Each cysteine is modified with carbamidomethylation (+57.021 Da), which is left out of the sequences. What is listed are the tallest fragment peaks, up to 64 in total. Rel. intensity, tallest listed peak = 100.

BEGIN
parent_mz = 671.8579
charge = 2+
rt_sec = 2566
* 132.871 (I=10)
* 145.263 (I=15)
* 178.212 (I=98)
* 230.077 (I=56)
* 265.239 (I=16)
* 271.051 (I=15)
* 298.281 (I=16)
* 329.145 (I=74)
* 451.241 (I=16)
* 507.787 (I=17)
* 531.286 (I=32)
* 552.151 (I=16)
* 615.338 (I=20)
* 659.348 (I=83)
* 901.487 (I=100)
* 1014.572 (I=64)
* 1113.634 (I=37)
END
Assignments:
ion	m/z
b2	230.077
b3	329.145
y6^2	451.241
y7^2	507.787
y4	531.286
y5	659.348
y6	901.487
y7	1014.572
y8	1113.634
Candidate peptides:
- NDVLK(+114.04)QEVQR: 99%
Molecular formula: C55H95N19O20; Mass error: +0.9 ppm; Matched intensity: 70%; Backbone bonds with an ion: 5 of 9; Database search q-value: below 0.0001; From protein: Sedoheptulokinase (SHPK, Q9UHJ6); Protein's organism: Homo sapiens; Residues the ladder does not order: N1-D2, E7-R10

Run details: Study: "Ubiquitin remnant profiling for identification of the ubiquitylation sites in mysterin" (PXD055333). The sample is from Homo sapiens. The sample: strain: HEK293T; material: cells; genotype: mysterin RZ finger mutant (H4509A) overexpression; extract: K-ε-GG ubiquitin remnant peptide enrichment. Protease used: trypsin. Instrument: Orbitrap Fusion Lumos (fragmentation by HCD).